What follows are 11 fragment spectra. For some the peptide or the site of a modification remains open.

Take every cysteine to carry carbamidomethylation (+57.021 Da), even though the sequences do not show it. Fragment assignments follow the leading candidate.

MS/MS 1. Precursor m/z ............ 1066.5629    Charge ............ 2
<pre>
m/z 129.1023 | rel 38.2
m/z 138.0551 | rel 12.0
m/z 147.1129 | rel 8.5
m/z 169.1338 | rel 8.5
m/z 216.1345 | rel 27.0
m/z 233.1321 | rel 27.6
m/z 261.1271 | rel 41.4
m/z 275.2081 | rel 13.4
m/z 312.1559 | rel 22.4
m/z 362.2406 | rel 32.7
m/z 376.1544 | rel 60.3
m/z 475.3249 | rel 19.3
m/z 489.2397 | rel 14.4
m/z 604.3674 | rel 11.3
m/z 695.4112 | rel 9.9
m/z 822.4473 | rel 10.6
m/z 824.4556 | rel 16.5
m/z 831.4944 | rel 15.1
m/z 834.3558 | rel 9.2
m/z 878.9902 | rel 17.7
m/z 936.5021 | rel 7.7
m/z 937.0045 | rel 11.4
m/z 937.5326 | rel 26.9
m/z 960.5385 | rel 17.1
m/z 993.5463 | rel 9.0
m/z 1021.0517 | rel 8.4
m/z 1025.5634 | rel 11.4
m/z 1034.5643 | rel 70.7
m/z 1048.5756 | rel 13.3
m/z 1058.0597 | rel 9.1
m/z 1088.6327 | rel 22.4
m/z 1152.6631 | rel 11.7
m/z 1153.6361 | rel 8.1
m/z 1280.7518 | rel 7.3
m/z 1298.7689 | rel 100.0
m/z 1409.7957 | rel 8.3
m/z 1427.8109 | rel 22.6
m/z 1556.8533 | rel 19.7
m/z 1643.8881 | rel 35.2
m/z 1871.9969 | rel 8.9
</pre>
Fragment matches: 147.11 = y1; 275.21 = y2; 362.24 = y3; 475.32 = y4; 604.37 = y5; 831.49 = y7; 960.54 = y8; 1088.63 = y9; 1298.77 = y11; 1427.81 = y12; 1556.85 = y13; 1643.89 = y14; 822.45 = y14++; 878.99 = y15++; 1872.00 = y16; 936.50 = y16++; 261.13 = b2; 376.15 = b3; 489.24 = b4; 834.36 = b7; 129.10 = y1-H2O; 1280.75 = y11-H2O; 1409.80 = y12-H2O; 312.16 = b3-CH4SO; 233.13 = a2; 1034.56 = precursor-CH4SO++; 216.13 = internal-SK; 695.41 = internal-PIKENI; 937.00 = y16++ isotope
Top candidate: M(ox)LDLSEEPIKENIEISKK
Certainty: high, 99%
Formula: C92H158N22O33S
Precursor error: +1.4 ppm

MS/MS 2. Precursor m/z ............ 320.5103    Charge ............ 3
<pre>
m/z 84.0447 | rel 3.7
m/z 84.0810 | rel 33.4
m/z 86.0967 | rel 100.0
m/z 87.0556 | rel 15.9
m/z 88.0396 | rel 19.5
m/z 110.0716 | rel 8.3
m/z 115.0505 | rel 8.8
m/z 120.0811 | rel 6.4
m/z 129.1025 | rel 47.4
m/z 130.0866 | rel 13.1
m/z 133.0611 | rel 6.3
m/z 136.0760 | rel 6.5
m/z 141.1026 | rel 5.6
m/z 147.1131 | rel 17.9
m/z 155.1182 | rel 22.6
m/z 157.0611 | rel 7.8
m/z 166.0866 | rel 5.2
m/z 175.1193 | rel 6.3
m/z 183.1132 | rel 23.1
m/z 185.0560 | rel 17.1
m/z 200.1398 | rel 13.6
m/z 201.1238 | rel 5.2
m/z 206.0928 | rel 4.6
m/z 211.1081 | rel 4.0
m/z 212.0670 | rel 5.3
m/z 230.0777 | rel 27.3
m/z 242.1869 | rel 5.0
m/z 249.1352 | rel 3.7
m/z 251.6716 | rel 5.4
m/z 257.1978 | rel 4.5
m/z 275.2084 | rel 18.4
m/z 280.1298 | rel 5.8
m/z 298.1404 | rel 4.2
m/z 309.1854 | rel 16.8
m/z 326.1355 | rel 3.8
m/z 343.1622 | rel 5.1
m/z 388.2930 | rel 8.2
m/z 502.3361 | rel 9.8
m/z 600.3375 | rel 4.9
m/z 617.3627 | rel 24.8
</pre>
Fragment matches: 147.11 = y1; 275.21 = y2; 388.29 = y3; 502.34 = y4; 251.67 = y4++; 617.36 = y5; 309.19 = y5++; 230.08 = b2; 343.16 = b3; 129.10 = y1-H2O; 130.09 = y1-NH3; 257.20 = y2-H2O; 600.34 = y5-NH3; 212.07 = b2-H2O; 326.14 = b3-NH3; 87.06 = a1; 242.19 = internal-IK; 84.08 = immonium K-NH3; 86.10 = immonium L/I; 88.04 = immonium D
Top candidate: NN(deam)IDNIKK
Certainty: low, 55%
Lower-ranked matches: N(deam)NIDNIKK, low, 45%
Localization is not certain.

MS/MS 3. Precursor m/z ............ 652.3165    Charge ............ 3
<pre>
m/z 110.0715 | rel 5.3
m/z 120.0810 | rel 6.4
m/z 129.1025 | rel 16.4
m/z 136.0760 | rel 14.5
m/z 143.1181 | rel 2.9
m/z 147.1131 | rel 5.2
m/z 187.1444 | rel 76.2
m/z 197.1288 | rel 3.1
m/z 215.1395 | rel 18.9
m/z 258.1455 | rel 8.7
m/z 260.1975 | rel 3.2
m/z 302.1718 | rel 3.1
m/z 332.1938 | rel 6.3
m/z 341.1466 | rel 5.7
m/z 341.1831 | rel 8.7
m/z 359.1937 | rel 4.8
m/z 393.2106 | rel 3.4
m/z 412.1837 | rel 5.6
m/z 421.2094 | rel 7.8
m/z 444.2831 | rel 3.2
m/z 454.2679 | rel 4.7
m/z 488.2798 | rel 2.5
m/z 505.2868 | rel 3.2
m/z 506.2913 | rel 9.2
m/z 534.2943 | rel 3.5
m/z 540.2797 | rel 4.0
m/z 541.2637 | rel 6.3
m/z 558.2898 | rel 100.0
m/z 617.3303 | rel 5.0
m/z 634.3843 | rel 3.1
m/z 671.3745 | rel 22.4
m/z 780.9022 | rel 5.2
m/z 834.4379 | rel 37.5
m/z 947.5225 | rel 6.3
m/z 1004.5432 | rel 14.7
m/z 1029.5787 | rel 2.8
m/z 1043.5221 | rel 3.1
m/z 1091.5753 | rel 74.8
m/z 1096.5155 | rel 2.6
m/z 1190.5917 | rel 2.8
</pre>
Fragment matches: no ion series assigned
Top candidate: unidentified

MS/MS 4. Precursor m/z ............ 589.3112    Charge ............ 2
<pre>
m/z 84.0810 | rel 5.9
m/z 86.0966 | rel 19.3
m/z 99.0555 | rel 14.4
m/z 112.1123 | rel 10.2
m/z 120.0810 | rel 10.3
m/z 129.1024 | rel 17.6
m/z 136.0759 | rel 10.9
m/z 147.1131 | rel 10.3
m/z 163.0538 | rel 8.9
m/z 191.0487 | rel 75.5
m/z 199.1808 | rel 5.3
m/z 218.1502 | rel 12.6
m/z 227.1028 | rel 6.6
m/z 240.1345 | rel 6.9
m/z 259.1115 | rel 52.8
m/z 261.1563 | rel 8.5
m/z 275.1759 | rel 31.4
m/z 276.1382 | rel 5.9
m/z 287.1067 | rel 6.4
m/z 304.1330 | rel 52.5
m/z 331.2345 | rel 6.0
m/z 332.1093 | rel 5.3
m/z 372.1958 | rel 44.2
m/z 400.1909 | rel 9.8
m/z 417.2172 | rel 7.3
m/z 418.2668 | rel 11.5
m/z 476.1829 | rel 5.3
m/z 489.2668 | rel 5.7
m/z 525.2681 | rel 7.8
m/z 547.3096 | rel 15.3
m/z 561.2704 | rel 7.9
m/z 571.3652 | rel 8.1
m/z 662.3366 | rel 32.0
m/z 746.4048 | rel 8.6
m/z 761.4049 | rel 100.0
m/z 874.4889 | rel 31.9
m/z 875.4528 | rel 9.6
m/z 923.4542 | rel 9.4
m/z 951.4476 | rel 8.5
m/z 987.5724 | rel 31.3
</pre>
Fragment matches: 147.11 = y1; 218.15 = y2; 331.23 = y3; 418.27 = y4; 547.31 = y5; 662.34 = y6; 761.40 = y7; 874.49 = y8; 987.57 = y9; 129.10 = y1-H2O; 332.11 = internal-DES; 84.08 = immonium K-NH3; 86.10 = immonium L/I
Top candidate: (ac)-M(ox)LIVDESLAK via the M+1 peak
Certainty: fairly high, 90%
Formula: C51H89N11O18S

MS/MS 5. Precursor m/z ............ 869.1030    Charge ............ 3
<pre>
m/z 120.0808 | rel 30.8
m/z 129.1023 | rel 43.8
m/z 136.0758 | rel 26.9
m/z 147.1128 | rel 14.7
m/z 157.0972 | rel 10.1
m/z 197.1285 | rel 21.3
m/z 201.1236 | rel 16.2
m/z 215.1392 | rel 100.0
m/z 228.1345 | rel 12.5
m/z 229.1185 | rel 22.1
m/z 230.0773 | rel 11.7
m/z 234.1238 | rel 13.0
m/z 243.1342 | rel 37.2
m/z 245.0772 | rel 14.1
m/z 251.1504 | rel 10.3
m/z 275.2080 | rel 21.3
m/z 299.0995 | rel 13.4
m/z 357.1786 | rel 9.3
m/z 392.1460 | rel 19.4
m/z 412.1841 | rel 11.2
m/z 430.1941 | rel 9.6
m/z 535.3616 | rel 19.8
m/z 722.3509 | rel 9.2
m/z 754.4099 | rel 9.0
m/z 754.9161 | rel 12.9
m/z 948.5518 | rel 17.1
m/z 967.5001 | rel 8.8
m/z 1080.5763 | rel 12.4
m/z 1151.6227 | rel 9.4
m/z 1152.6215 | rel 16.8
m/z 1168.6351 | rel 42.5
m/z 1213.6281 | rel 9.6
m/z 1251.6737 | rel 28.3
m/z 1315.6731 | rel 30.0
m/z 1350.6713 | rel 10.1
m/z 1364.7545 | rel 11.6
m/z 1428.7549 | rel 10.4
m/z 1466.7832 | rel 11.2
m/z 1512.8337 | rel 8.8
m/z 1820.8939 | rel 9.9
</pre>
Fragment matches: no ion series assigned
Top candidate: no reliable match

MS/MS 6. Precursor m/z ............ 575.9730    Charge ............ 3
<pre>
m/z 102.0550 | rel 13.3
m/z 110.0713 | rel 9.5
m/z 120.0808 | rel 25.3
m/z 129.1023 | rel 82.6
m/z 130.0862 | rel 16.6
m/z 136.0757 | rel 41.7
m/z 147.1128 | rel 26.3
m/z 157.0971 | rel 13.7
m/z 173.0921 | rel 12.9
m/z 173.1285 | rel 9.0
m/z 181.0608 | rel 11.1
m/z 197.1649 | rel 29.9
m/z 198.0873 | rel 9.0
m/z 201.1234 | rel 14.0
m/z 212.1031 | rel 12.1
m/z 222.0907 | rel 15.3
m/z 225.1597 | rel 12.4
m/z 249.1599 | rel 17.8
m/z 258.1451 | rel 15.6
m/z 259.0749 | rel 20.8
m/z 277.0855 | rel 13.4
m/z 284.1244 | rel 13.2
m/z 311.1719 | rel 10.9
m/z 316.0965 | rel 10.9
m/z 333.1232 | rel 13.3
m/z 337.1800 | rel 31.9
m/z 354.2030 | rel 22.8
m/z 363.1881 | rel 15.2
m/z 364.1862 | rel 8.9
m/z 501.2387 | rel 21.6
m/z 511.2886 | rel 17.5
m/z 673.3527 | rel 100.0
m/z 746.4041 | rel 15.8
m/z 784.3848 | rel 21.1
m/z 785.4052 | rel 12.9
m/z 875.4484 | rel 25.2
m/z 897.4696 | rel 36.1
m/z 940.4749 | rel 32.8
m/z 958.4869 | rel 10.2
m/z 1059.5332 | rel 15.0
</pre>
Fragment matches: no ion series assigned
Top candidate: no reliable match

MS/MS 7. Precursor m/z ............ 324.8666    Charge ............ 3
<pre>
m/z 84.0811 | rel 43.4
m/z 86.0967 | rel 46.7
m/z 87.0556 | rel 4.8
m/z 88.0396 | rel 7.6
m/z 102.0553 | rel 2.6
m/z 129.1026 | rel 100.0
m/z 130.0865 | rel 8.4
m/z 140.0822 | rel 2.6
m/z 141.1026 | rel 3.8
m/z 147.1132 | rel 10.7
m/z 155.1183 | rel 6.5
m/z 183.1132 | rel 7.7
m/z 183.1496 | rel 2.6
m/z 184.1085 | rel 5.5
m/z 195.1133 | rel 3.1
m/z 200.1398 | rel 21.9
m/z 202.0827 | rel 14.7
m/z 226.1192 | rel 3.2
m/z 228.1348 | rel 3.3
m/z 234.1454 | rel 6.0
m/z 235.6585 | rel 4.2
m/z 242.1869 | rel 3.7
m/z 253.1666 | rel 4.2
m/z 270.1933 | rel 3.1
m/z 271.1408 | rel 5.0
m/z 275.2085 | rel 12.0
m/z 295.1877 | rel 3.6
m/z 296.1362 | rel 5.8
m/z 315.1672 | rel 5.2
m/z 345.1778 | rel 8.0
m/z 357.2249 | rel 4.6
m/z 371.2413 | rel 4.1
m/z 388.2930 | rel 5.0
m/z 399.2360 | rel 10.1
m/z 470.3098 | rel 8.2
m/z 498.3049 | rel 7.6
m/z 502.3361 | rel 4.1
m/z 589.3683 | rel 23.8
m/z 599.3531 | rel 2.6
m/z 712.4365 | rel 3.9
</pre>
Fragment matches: 147.11 = y1; 275.21 = y2; 388.29 = y3; 502.34 = y4; 589.37 = y5; 295.19 = y5++; 129.10 = y1-H2O; 130.09 = y1-NH3; 315.17 = internal-LSN; 84.08 = immonium K-NH3; 86.10 = immonium L/I; 87.06 = immonium N
Top candidate: (ac)-NILSNIKK via the M+1 peak
Certainty: medium, 75%
Lower-ranked matches: (ac)-N(deam)ILSNIKK, very low, 15%
A deamidated peptide is hard to tell from a heavier isotope of the unmodified one.

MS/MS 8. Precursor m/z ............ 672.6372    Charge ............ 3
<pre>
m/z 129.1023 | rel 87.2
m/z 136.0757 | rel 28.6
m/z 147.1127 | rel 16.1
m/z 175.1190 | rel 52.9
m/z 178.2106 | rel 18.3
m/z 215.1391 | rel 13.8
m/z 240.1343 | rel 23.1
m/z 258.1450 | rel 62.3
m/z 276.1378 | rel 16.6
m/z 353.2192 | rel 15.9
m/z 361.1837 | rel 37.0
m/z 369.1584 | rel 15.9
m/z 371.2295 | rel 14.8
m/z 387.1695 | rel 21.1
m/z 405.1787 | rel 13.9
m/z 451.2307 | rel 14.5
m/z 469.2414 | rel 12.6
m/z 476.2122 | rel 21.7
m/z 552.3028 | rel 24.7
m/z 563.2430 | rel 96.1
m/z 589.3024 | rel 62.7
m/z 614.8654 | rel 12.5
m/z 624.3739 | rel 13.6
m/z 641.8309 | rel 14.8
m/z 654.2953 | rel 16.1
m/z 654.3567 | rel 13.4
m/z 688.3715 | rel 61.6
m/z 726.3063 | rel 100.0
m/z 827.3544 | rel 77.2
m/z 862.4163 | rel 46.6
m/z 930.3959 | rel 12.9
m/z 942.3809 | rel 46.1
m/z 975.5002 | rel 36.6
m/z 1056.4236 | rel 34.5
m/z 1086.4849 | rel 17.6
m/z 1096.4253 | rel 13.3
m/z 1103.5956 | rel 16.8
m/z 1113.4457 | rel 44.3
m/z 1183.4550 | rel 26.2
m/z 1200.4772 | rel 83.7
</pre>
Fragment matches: no ion series assigned
Top candidate: unidentified

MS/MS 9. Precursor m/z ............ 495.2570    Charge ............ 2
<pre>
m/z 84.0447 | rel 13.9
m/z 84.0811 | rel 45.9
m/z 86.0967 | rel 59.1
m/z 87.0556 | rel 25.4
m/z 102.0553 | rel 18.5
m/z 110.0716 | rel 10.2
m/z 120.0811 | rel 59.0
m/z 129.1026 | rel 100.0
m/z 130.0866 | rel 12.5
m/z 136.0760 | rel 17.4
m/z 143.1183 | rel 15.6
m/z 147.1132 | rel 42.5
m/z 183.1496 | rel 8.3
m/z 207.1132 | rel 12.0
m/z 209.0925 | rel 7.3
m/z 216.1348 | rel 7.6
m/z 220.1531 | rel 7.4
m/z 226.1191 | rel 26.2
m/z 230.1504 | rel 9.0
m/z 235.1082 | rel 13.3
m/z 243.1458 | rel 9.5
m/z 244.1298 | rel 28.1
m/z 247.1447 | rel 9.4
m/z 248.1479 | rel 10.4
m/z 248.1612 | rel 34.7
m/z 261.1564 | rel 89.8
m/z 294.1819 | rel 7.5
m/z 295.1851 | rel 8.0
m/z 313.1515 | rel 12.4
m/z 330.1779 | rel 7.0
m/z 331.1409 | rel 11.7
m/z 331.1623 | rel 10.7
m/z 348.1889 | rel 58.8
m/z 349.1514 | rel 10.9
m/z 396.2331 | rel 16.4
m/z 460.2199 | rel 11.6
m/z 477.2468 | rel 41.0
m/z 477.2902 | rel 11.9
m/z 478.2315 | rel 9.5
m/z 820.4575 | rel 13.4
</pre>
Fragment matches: no ion series assigned
Top candidate: none found

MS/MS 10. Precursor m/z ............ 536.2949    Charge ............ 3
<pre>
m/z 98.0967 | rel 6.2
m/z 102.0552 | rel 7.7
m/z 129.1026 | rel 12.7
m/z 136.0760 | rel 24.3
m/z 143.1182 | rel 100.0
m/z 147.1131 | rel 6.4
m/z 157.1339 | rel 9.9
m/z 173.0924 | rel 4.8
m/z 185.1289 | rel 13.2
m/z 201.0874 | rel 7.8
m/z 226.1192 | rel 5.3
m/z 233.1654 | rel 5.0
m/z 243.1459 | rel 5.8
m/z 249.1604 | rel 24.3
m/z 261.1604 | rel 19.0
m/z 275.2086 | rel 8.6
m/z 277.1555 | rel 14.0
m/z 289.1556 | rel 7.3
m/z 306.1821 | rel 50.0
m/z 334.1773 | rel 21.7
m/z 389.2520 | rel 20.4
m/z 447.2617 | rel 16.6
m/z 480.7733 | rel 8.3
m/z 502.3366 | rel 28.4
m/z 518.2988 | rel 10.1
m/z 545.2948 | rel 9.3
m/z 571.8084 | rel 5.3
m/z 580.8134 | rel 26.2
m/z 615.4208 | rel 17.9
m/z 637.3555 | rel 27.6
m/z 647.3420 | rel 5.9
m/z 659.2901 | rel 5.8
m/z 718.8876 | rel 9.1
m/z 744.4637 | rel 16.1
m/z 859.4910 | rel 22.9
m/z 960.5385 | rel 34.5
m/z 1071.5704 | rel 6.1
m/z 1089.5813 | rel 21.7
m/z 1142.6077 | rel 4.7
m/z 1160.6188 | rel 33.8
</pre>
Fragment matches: 147.11 = y1; 275.21 = y2; 389.25 = y3; 518.30 = y4; 744.46 = y6; 718.89 = y12++; 1089.58 = b9; 545.29 = b9++; 129.10 = y1-H2O; 1071.57 = b9-H2O; 143.12 = a1; 102.06 = immonium E; 136.08 = immonium Y
Top candidate: (ac)-KN(deam)SLYDVLLENKK
Certainty: high, 98%
Formula: C72H119N17O24
Precursor error: +0.9 ppm

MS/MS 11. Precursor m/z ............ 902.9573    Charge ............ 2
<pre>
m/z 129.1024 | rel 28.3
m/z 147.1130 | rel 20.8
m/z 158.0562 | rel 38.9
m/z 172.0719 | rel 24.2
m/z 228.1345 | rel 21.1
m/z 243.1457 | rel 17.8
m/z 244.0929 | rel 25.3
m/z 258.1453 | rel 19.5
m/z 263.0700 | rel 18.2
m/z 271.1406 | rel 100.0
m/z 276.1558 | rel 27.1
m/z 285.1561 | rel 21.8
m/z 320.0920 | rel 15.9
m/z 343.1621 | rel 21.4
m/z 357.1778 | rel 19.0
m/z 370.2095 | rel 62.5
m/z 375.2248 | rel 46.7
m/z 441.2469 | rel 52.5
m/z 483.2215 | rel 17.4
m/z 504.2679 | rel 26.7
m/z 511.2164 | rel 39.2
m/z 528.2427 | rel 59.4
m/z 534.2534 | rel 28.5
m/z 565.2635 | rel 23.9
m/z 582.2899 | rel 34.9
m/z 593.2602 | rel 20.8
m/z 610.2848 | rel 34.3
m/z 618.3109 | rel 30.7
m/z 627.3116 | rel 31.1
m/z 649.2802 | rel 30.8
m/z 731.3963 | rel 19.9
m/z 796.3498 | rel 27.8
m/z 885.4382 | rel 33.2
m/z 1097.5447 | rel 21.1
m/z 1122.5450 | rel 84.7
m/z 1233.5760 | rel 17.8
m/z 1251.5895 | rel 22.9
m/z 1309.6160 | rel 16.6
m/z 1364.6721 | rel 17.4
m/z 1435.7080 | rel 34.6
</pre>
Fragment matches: 147.11 = y1; 534.25 = y5; 649.28 = y6; 796.35 = y7; 1122.55 = y10; 1251.59 = y11; 1364.67 = y12; 1435.71 = y13; 129.10 = y1-H2O; 1233.58 = y11-H2O
Top candidate: (ac)-N(deam)LVALEPTKFN(deam)NESGK
Certainty: fairly high, 85%
Formula: C79H125N19O29
Precursor error: +6.1 ppm

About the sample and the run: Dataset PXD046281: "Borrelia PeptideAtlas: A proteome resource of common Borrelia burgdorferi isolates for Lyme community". Sample organism: Borreliella burgdorferi.